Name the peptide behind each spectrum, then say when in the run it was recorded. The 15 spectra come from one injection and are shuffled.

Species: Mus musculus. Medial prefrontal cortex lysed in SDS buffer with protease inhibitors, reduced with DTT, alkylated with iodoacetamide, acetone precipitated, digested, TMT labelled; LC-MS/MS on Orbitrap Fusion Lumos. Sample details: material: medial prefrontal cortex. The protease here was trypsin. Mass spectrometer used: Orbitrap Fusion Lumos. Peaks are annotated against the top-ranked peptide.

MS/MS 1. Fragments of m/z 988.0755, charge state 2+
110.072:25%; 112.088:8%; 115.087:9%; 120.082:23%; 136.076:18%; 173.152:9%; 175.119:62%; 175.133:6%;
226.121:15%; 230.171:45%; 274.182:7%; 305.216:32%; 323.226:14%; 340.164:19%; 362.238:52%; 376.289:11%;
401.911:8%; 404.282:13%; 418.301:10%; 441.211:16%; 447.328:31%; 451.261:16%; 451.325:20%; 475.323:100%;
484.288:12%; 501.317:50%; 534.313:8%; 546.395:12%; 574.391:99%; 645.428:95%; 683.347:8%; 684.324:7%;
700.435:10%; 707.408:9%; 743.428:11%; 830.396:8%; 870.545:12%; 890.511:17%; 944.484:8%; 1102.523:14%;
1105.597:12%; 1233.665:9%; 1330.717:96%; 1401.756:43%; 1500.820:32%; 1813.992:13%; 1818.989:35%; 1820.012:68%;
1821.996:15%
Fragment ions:
| m/z | ion |
|---|---|
| 112.088 | Imm-R-17 |
| 120.082 | Imm-F |
| 175.119 | y1 |
| 226.121 | int PQ |
| 305.216 | whole tag |
| 340.164 | int PQN |
| 362.238 | b1 |
| 441.211 | int PQNT |
| 447.328 | a2 |
| 475.323 | b2 |
| 484.288 | y4-17 |
| 501.317 | y4 |
| 546.395 | a3 |
| 574.391 | b3 |
| 645.428 | b4 |
| 870.545 | b6 |
| 890.511 | y7 |
| 1105.597 | y9 |
| 1233.665 | y10 |
| 1330.717 | y11 |
| 1401.756 | y12 |
| 1500.820 | y13 |
Sequence: [+304.2071]-GLVAPQNTFLENIVR
Probability: 0.99
Recorded at 53.0 min

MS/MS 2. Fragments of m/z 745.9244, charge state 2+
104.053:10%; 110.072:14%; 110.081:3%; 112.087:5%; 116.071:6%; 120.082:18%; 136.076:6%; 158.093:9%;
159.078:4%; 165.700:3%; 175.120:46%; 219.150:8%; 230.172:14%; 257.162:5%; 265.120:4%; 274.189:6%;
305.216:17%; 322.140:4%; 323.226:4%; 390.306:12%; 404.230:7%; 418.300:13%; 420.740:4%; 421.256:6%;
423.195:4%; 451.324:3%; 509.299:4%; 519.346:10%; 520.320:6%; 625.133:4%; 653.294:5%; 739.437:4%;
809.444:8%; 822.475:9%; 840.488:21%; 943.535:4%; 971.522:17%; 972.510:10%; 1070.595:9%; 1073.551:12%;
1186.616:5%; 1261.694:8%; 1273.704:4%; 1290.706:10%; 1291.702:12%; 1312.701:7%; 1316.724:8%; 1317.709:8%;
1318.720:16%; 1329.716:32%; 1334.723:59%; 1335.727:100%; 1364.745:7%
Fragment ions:
| m/z | ion |
|---|---|
| 104.053 | Imm-M |
| 112.087 | Imm-R-17 |
| 120.082 | Imm-F |
| 136.076 | Imm-Y |
| 158.093 | y1-17 |
| 175.120 | y1 |
| 257.162 | y2-17 |
| 274.189 | y2 |
| 305.216 | whole tag |
| 322.140 | int TYG |
| 390.306 | a1 |
| 404.230 | y3-17 |
| 418.300 | b1 |
| 421.256 | y3 |
| 519.346 | b2 |
| 520.320 | y4 |
| 739.437 | b4 |
| 809.444 | y7 |
| 822.475 | b5-18 |
| 840.488 | b5 |
| 943.535 | a6 |
| 971.522 | b6 |
| 972.510 | y8 |
| 1070.595 | b7 |
| 1073.551 | y9 |
| 1316.724 | b9 |
Sequence: [+304.2071]-LTYGTMVFVR
Probability: 0.99
Recorded at 47.0 min

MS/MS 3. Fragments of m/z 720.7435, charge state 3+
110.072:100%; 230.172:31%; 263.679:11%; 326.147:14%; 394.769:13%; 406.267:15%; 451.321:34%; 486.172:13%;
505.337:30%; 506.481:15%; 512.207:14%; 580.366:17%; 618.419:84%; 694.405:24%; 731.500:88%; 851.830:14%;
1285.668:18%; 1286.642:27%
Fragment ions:
| m/z | ion |
|---|---|
| 110.072 | Imm-H |
| 326.147 | int PNN |
| 406.267 | b1 |
| 451.321 | y1 |
| 505.337 | b2 |
| 580.366 | y2 |
| 618.419 | b3 |
| 694.405 | y3 |
| 731.500 | b4 |
Sequence: [+304.2071]-TVLIHC[+57.0215]PNNINEK[+304.2071]
Probability: 0.99
Recorded at 30.5 min

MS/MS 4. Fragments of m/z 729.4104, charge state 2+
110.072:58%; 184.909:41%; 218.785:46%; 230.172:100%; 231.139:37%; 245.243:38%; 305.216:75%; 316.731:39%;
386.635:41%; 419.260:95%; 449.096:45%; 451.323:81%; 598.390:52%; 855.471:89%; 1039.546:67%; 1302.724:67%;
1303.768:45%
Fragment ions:
| m/z | ion |
|---|---|
| 305.216 | whole tag |
| 419.260 | b1 |
| 451.323 | y1 |
| 598.390 | y2 |
| 855.471 | y4 |
| 1039.546 | y6 |
Sequence: [+304.2071]-NPSPC[+57.0215]FK[+304.2071]
Probability: 0.95
Recorded at 28.9 min

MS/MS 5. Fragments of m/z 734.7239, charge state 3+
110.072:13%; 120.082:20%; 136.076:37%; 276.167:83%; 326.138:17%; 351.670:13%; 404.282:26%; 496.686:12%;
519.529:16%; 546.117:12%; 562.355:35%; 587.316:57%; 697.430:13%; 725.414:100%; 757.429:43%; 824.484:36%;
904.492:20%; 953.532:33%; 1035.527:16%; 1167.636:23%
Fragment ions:
| m/z | ion |
|---|---|
| 120.082 | Imm-F |
| 136.076 | Imm-Y |
| 276.167 | y2 |
| 404.282 | b1 |
| 562.355 | b3 |
| 587.316 | y5 |
| 725.414 | b4 |
| 757.429 | y7 |
| 824.484 | b5 |
| 904.492 | y8 |
| 953.532 | b6 |
| 1035.527 | y9 |
| 1167.636 | b8 |
Sequence: [+304.2071]-VGTYVEVDMFGLPVDTR
Probability: 0.99
Recorded at 57.0 min

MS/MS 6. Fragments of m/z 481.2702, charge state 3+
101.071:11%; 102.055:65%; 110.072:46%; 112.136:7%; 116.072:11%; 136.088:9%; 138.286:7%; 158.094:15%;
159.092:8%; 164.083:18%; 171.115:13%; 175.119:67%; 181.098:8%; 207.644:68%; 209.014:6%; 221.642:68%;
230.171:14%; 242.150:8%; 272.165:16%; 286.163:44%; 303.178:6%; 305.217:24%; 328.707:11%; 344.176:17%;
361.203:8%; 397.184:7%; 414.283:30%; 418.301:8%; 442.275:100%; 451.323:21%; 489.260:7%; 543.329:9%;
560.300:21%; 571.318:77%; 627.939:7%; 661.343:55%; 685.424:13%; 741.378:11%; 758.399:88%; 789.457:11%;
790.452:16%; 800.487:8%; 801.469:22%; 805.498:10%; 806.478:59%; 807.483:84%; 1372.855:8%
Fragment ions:
| m/z | ion |
|---|---|
| 101.071 | Imm-Q |
| 102.055 | Imm-E |
| 110.072 | Imm-H |
| 158.094 | y1-17 |
| 159.092 | Imm-W |
| 175.119 | y1 |
| 221.642 | b1(2+) |
| 286.163 | b2(2+) |
| 305.217 | whole tag |
| 344.176 | y2-17 |
| 361.203 | y2 |
| 414.283 | a1 |
| 442.275 | b1 |
| 489.260 | y3 |
| 543.329 | a2 |
| 560.300 | y4 |
| 571.318 | b2 |
| 661.343 | y5 |
| 741.378 | y6-17 |
| 758.399 | y6 |
Sequence: [+304.2071]-HEIPTAQWR
Probability: 0.99
Recorded at 26.8 min

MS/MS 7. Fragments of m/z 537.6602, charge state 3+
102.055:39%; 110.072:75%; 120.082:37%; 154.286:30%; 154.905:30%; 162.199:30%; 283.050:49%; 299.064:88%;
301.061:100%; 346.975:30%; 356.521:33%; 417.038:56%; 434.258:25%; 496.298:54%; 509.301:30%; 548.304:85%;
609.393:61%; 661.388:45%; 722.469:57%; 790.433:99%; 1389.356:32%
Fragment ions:
| m/z | ion |
|---|---|
| 102.055 | Imm-E |
| 110.072 | Imm-H |
| 434.258 | b1 |
| 496.298 | y4 |
| 548.304 | b2 |
| 609.393 | y5 |
| 661.388 | b3 |
| 722.469 | y6 |
| 790.433 | b4 |
Sequence: [+304.2071]-ENLEVLLHLAR
Probability: 0.99
Recorded at 48.1 min

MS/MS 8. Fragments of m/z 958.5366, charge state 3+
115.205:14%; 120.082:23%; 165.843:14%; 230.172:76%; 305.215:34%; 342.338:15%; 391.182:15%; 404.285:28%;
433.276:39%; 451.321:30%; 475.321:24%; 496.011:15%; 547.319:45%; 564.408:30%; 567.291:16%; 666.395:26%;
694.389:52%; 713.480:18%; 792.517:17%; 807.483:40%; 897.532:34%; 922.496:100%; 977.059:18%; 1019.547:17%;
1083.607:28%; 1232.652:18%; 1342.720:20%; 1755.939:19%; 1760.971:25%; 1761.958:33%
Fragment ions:
| m/z | ion |
|---|---|
| 120.082 | Imm-F |
| 305.215 | whole tag |
| 433.276 | b1 |
| 451.321 | y1 |
| 547.319 | b2 |
| 564.408 | y2 |
| 666.395 | a3 |
| 694.389 | b3 |
| 807.483 | b4 |
| 922.496 | b5 |
| 1019.547 | b6 |
Sequence: [+304.2071]-QNFIDPLQNLC[+57.0215]DK[+304.2071]DLK[+304.2071]
Probability: 0.90
Recorded at 48.4 min

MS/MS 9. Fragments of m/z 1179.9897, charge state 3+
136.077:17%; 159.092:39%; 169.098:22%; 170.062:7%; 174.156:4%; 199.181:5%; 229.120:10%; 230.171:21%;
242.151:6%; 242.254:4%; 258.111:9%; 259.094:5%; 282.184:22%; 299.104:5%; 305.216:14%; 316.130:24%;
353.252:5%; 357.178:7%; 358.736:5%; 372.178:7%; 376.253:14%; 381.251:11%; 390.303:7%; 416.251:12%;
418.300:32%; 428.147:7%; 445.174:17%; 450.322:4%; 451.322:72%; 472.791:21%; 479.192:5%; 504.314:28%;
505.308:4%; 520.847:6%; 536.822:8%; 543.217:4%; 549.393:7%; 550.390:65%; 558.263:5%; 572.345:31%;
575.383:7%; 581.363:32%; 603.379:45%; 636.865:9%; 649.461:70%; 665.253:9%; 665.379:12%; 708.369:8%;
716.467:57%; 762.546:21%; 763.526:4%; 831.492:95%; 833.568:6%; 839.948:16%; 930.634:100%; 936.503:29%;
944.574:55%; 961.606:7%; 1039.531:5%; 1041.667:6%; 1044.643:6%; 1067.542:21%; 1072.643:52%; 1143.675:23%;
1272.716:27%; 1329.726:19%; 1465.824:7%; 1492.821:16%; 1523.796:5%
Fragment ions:
| m/z | ion |
|---|---|
| 136.077 | Imm-Y |
| 159.092 | Imm-W |
| 169.098 | int PA |
| 229.120 | int ID |
| 242.151 | int LQ |
| 258.111 | int AEG |
| 259.094 | int EE |
| 282.184 | int PAI |
| 305.216 | whole tag |
| 316.130 | int WE |
| 357.178 | int DLQ |
| 372.178 | int EEL |
| 376.253 | b1 |
| 381.251 | int PAIV |
| 445.174 | int WEE |
| 451.322 | y1 |
| 479.192 | int YWE |
| 504.314 | b2 |
| 550.390 | y2 |
| 575.383 | a3 |
| 603.379 | b3 |
| 649.461 | y3 |
| 716.467 | b4 |
| 762.546 | y4 |
| 831.492 | b5 |
| 930.634 | y6 |
| 944.574 | b6 |
| 1041.667 | y7-17 |
| 1044.643 | a7 |
| 1072.643 | b7 |
| 1143.675 | b8 |
| 1272.716 | b9 |
| 1329.726 | b10 |
Sequence: [+304.2071]-AQVIDLQAEGYWEELLDTTQPAIVVK[+304.2071]
Probability: 0.99
Recorded at 59.8 min

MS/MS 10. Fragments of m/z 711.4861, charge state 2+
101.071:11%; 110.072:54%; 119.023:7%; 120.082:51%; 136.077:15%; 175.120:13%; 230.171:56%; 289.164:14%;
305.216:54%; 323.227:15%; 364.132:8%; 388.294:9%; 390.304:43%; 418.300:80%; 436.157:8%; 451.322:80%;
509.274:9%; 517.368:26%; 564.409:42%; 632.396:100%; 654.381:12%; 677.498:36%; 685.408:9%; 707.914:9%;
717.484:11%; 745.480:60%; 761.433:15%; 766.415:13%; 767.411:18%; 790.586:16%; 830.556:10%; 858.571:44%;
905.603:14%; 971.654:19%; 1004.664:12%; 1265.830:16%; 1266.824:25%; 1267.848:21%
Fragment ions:
| m/z | ion |
|---|---|
| 305.216 | whole tag |
| 390.304 | a1 |
| 418.300 | b1 |
| 451.322 | y1 |
| 517.368 | b2 |
| 564.409 | y2 |
| 632.396 | b3 |
| 677.498 | y3 |
| 717.484 | a4 |
| 745.480 | b4 |
| 790.586 | y4 |
| 858.571 | b5 |
| 905.603 | y5 |
| 971.654 | b6 |
| 1004.664 | y6 |
Sequence: [+304.2071]-IVDILLK[+304.2071]
Probability: 0.99
Recorded at 55.8 min

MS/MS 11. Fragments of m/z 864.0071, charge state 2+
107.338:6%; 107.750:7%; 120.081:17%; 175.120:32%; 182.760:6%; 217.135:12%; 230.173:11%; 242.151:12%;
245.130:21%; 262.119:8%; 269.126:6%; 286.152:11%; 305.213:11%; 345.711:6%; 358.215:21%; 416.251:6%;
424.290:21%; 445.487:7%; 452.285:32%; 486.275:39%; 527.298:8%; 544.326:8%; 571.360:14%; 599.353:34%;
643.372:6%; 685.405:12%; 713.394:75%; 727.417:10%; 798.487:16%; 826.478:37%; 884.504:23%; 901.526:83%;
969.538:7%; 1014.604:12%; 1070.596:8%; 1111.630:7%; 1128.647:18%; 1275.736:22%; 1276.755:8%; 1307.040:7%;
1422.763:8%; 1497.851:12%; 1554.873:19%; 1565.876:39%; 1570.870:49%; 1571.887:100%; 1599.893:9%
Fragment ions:
| m/z | ion |
|---|---|
| 120.081 | Imm-F |
| 175.120 | y1 |
| 217.135 | int PF-28 |
| 242.151 | int LQ |
| 245.130 | int PF |
| 262.119 | int FN |
| 286.152 | y2-17 |
| 305.213 | whole tag |
| 358.215 | int IPF |
| 424.290 | a1 |
| 452.285 | b1 |
| 486.275 | int PFLQ |
| 527.298 | y4-17 |
| 544.326 | y4 |
| 571.360 | a2 |
| 599.353 | b2 |
| 685.405 | a3 |
| 713.394 | b3 |
| 727.417 | int PFLQLQ |
| 798.487 | a4 |
| 826.478 | b4 |
| 884.504 | y7-17 |
| 901.526 | y7 |
| 1014.604 | y8 |
| 1070.596 | b6 |
| 1111.630 | y9-17 |
| 1128.647 | y9 |
| 1275.736 | y10 |
Sequence: [+304.2071]-FFNIPFLQLQR
Probability: 0.99
Recorded at 59.4 min

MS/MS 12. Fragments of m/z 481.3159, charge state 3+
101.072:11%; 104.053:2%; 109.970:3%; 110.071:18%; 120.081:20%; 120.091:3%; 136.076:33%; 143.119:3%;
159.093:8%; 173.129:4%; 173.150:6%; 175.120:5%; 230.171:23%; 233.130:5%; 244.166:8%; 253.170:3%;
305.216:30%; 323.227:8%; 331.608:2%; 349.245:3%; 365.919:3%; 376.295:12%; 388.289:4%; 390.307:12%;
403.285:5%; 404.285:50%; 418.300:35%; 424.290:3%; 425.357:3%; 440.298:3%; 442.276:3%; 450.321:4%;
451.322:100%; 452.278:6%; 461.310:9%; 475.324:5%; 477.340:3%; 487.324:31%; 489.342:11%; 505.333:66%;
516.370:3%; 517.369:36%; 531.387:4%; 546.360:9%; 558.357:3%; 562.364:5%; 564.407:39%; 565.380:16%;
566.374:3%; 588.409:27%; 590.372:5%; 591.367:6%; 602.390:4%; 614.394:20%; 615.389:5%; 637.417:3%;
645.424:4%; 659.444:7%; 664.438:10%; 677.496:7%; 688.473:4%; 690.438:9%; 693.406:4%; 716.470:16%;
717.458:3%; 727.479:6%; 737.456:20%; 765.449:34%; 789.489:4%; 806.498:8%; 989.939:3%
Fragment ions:
| m/z | ion |
|---|---|
| 136.076 | Imm-Y |
| 305.216 | whole tag |
| 404.285 | b1 |
| 451.322 | y1 |
| 477.340 | a2 |
| 487.324 | b2-18 |
| 505.333 | b2 |
| 564.407 | y2 |
| 602.390 | b3 |
| 677.496 | y3 |
| 737.456 | a4 |
| 765.449 | b4 |
Sequence: [+304.2071]-VTPYILK[+304.2071]
Probability: 0.98
Recorded at 42.1 min

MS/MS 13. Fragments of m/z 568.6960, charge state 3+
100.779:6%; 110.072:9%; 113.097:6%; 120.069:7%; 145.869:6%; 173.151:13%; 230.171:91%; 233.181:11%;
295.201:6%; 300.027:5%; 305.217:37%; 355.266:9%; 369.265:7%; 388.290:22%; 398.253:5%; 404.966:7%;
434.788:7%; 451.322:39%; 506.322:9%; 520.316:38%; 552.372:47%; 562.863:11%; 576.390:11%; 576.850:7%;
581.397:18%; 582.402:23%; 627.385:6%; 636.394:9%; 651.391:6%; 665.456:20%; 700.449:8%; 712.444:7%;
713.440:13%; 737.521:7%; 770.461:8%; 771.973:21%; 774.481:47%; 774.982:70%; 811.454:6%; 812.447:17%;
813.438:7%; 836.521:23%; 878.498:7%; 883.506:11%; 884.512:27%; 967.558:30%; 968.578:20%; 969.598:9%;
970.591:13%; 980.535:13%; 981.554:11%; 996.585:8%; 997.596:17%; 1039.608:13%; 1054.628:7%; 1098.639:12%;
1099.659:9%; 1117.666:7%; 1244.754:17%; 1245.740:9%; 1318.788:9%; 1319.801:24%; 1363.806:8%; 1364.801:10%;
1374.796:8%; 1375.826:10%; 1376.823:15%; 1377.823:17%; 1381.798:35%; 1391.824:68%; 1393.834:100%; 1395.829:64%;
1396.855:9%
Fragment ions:
| m/z | ion |
|---|---|
| 305.217 | whole tag |
| 369.265 | b1(2+) |
| 434.788 | b2(2+) |
| 451.322 | y1 |
| 520.316 | b4(2+) |
| 552.372 | y2 |
| 627.385 | b6(2+) |
| 665.456 | y3 |
| 737.521 | b1 |
| 836.521 | y5 |
| 967.558 | y6 |
Sequence: [+304.2071]-K[+304.2071]MGNITK[+304.2071]
Probability: 0.99
Recorded at 26.8 min

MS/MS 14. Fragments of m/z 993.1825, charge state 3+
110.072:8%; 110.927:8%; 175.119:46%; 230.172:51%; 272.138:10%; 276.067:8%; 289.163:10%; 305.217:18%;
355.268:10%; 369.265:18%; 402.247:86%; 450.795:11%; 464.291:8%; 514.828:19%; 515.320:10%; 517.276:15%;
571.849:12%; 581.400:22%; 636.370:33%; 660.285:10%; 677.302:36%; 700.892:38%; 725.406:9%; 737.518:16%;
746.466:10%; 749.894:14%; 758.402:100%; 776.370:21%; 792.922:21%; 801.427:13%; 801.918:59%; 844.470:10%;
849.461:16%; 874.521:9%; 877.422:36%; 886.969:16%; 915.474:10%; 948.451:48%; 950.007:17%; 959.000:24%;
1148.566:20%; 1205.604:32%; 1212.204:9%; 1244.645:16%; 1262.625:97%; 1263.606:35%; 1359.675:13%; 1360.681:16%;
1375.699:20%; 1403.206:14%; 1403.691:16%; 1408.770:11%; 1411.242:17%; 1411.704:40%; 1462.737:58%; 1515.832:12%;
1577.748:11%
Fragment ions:
| m/z | ion |
|---|---|
| 175.119 | y1 |
| 272.138 | y2-17 |
| 276.067 | int C[+57.0215]D |
| 289.163 | y2 |
| 305.217 | whole tag |
| 369.265 | b1(2+) |
| 402.247 | y3 |
| 450.795 | b2(2+) |
| 514.828 | b3(2+) |
| 517.276 | y4 |
| 571.849 | b4(2+) |
| 636.370 | b5(2+) |
| 660.285 | y5-17 |
| 677.302 | y5 |
| 700.892 | b6(2+) |
| 737.518 | b1 |
| 749.894 | b7-17(2+) |
| 758.402 | b7(2+) |
| 776.370 | y6 |
| 792.922 | b8-18(2+) |
| 801.918 | b8(2+) |
| 849.461 | b9-18(2+) |
| 877.422 | y7 |
| 886.969 | b10(2+) |
| 915.474 | b11(2+) |
| 948.451 | y8 |
| 950.007 | b12-18(2+) |
| 959.000 | b12(2+) |
| 1148.566 | y10 |
| 1205.604 | y11 |
| 1262.625 | y12 |
| 1375.699 | y13 |
| 1462.737 | y14 |
| 1577.748 | y15 |
Sequence: [+304.2071]-K[+304.2071]YQNEEDSLGGSLATVC[+57.0215]DINR
Probability: 0.99
Recorded at 39.0 min

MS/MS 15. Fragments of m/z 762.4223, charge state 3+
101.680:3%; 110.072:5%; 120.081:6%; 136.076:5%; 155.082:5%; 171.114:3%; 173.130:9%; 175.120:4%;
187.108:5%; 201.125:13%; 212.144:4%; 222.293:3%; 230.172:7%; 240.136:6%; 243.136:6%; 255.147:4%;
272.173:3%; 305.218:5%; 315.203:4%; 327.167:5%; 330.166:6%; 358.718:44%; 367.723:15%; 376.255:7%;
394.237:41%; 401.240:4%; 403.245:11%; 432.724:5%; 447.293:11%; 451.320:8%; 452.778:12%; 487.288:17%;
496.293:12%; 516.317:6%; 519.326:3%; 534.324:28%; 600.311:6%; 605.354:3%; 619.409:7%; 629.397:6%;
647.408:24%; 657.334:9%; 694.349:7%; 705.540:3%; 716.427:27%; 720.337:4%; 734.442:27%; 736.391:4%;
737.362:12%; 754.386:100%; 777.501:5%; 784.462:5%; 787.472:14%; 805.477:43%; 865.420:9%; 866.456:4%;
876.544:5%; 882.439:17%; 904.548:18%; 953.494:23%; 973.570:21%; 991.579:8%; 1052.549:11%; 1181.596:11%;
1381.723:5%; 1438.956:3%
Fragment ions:
| m/z | ion |
|---|---|
| 155.082 | int PG |
| 171.114 | int AV |
| 173.130 | int SI-28 |
| 175.120 | y1 |
| 187.108 | int VS |
| 201.125 | int SI |
| 243.136 | int LE |
| 255.147 | y2-17 |
| 272.173 | y2 |
| 305.218 | whole tag |
| 330.166 | int SLE |
| 376.255 | b1 |
| 432.724 | y9-18(2+) |
| 447.293 | b2 |
| 516.317 | b3-18 |
| 534.324 | b3 |
| 600.311 | y6 |
| 619.409 | a4 |
| 629.397 | b4-18 |
| 647.408 | b4 |
| 657.334 | y7 |
| 716.427 | b5-18 |
| 734.442 | b5 |
| 737.362 | y8-17 |
| 754.386 | y8 |
| 787.472 | b6-18 |
| 805.477 | b6 |
| 865.420 | y9-17 |
| 882.439 | y9 |
| 904.548 | b7 |
| 953.494 | y10 |
| 973.570 | b8-18 |
| 991.579 | b8 |
| 1052.549 | y11 |
| 1181.596 | y12 |
| 1381.723 | y14 |
Sequence: [+304.2071]-AASISAVSLEVAQPGPSSGPR
Probability: 0.99
Recorded at 40.1 min